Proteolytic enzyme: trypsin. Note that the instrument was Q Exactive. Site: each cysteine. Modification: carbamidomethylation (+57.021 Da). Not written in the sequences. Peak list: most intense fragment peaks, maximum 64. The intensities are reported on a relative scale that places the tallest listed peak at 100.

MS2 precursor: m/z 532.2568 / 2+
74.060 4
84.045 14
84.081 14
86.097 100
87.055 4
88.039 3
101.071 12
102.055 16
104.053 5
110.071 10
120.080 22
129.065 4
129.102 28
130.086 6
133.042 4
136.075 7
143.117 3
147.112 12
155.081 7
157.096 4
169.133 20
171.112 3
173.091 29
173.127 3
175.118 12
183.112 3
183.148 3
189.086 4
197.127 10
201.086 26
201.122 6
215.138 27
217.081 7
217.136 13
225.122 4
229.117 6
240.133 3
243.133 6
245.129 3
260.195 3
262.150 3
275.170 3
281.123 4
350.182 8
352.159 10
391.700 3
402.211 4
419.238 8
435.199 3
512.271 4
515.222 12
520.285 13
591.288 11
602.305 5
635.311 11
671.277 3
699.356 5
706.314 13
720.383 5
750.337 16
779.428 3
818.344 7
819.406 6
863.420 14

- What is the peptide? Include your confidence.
  AELDDTPFR
Estimated confidence: 99%
Alternative assignments: none in contention

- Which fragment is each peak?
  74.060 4 imm T
84.045 14 imm E-H2O
84.081 14 ?
86.097 100 imm L/I
87.055 4 ?
88.039 3 imm D
101.071 12 ?
102.055 16 imm E
104.053 5 ?
110.071 10 ?
120.080 22 imm F
129.065 4 ?
129.102 28 ?
130.086 6 ?
133.042 4 ?
136.075 7 ?
143.117 3 ?
147.112 12 ?
155.081 7 ?
157.096 4 ?
169.133 20 ?
171.112 3 ?
173.091 29 a2+
173.127 3 ?
175.118 12 y1+
183.112 3 ?
183.148 3 ?
189.086 4 ?
197.127 10 ?
201.086 26 b2+
201.122 6 ?
215.138 27 ?
217.081 7 ?
217.136 13 ?
225.122 4 ?
229.117 6 ?
240.133 3 ?
243.133 6 ?
245.129 3 ?
260.195 3 ?
262.150 3 ?
275.170 3 ?
281.123 4 ?
350.182 8 ?
352.159 10 ?
391.700 3 ?
402.211 4 y3-NH3+
419.238 8 y3+
435.199 3 ?
512.271 4 ?
515.222 12 ?
520.285 13 y4+
591.288 11 ?
602.305 5 ?
635.311 11 y5+
671.277 3 ?
699.356 5 ?
706.314 13 ?
720.383 5 ?
750.337 16 y6+
779.428 3 ?
818.344 7 ?
819.406 6 ?
863.420 14 y7+